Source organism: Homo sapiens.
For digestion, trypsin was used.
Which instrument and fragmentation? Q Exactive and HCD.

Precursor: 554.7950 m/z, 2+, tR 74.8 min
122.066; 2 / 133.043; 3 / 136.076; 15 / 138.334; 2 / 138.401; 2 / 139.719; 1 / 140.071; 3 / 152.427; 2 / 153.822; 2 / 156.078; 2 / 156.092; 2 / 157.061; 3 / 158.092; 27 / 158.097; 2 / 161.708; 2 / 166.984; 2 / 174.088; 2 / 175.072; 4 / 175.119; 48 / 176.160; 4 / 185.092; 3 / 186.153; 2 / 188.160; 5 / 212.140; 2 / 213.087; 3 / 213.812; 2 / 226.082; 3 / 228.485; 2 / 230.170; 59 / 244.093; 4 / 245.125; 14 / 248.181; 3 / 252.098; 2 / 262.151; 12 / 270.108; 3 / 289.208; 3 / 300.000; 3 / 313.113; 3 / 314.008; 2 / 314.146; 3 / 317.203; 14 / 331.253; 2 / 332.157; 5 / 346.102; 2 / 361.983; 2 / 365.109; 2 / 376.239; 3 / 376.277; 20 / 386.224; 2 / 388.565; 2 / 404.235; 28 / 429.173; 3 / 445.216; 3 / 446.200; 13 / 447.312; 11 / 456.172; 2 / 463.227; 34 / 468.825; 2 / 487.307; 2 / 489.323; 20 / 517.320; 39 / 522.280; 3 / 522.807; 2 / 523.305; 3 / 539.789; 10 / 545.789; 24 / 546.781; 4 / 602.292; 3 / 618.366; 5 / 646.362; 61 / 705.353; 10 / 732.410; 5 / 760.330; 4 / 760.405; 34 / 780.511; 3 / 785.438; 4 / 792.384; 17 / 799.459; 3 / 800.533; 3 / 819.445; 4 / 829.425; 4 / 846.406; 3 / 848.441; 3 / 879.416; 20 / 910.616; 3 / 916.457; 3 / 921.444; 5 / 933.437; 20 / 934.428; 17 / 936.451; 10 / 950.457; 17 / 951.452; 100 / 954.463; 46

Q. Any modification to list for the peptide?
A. Reportable modification: yes; a TMT 6/10/11-plex tag on the N-terminus.

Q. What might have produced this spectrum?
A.
#1 [TMT6plex]-SSLENSSR (confidence 99%)

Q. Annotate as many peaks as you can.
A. SS-H2O internal = 157.061, y1-NH3 = 158.092, SS internal = 175.072, y1 = 175.119, EN-H2O internal = 226.082, intact tag = 230.170, EN internal = 244.093, y2-NH3 = 245.125, y2 = 262.151, a1 = 289.208, b1 = 317.203, y3-NH3 = 332.157, a2 = 376.239, b2-H2O = 386.224, b2 = 404.235, y4-H2O = 445.216, y4-NH3 = 446.200, y4 = 463.227, a3 = 489.323, b3 = 517.320, precursor-H2O^2 = 545.789, a4 = 618.366, b4 = 646.362, y6 = 705.353, a5 = 732.410, b5 = 760.405, y7 = 792.384, b6-H2O = 829.425, b7-H2O = 916.457

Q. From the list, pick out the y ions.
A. y1, y2, y4, y6 and y7.

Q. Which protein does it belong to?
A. Tetratricopeptide repeat protein 39A (TTC39A, Q5SRH9), residues 598 to 605.

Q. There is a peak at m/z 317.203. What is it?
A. It is b1 at m/z 317.203: the first residue (S), charge 1+.